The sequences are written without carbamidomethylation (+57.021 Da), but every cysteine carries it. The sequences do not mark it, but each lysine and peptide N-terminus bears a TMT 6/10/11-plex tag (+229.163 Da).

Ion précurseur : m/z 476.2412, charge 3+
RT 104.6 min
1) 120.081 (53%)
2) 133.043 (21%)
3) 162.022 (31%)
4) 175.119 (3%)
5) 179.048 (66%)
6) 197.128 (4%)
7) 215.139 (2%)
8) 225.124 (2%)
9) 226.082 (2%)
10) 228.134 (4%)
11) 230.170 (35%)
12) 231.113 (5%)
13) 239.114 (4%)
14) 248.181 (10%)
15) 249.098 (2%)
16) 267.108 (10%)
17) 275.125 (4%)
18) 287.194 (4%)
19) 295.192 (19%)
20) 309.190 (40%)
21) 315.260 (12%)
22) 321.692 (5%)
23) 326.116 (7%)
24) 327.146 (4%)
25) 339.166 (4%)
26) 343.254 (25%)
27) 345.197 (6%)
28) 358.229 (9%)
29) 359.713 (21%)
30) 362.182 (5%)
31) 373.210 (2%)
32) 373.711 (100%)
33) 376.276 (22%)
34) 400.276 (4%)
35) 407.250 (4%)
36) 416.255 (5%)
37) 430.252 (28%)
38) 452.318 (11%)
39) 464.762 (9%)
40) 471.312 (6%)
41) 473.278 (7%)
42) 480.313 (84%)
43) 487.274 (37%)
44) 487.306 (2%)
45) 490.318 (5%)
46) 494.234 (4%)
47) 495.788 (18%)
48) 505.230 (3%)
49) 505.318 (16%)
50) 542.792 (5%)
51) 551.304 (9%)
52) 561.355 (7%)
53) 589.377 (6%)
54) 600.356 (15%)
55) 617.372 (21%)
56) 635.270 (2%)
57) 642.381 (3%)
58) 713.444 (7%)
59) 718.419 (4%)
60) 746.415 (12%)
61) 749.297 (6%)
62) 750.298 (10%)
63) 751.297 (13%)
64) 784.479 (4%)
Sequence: IHHELNQFC (confidence 0.99)
Chemical formula: C60[13C]4H96N17[15N]O17S
Error: -0.6 ppm
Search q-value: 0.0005
Cleavage: one end was not made by the enzyme
Order taken from the database: none
Annotated peaks:
1) 120.081 (53%) "imm. F"
2) 133.043 (21%) "imm. C(cam)"
3) 162.022 (31%) "?"
4) 175.119 (3%) "?"
5) 179.048 (66%) "y1"
6) 197.128 (4%) "?"
7) 215.139 (2%) "?"
8) 225.124 (2%) "?"
9) 226.082 (2%) "?"
10) 228.134 (4%) "internal-LN"
11) 230.170 (35%) "intact tag"
12) 231.113 (5%) "?"
13) 239.114 (4%) "internal-HE-CO"
14) 248.181 (10%) "?"
15) 249.098 (2%) "internal-HE-H2O"
16) 267.108 (10%) "internal-HE"
17) 275.125 (4%) "internal-HH"
18) 287.194 (4%) "?"
19) 295.192 (19%) "?"
20) 309.190 (40%) "b3²⁺"
21) 315.260 (12%) "a1"
22) 321.692 (5%) "?"
23) 326.116 (7%) "y2"
24) 327.146 (4%) "?"
25) 339.166 (4%) "?"
26) 343.254 (25%) "b1"
27) 345.197 (6%) "?"
28) 358.229 (9%) "?"
29) 359.713 (21%) "?"
30) 362.182 (5%) "?"
31) 373.210 (2%) "?"
32) 373.711 (100%) "b4²⁺"
33) 376.276 (22%) "?"
34) 400.276 (4%) "?"
35) 407.250 (4%) "?"
36) 416.255 (5%) "?"
37) 430.252 (28%) "b5²⁺"
38) 452.318 (11%) "a2"
39) 464.762 (9%) "?"
40) 471.312 (6%) "?"
41) 473.278 (7%) "?"
42) 480.313 (84%) "b2"
43) 487.274 (37%) "b6²⁺"
44) 487.306 (2%) "?"
45) 490.318 (5%) "?"
46) 494.234 (4%) "internal-HELN"
47) 495.788 (18%) "?"
48) 505.230 (3%) "?"
49) 505.318 (16%) "?"
50) 542.792 (5%) "b7-NH3²⁺"
51) 551.304 (9%) "b7²⁺"
52) 561.355 (7%) "?"
53) 589.377 (6%) "a3"
54) 600.356 (15%) "?"
55) 617.372 (21%) "b3"
56) 635.270 (2%) "?"
57) 642.381 (3%) "?"
58) 713.444 (7%) "?"
59) 718.419 (4%) "a4"
60) 746.415 (12%) "b4"
61) 749.297 (6%) "?"
62) 750.298 (10%) "?"
63) 751.297 (13%) "?"
64) 784.479 (4%) "?"

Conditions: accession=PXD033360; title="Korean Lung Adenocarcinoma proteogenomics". The sample was taken from Homo sapiens. Proteins were proteolysed with trypsin. MS2 spectra: HCD, acquired on Q Exactive.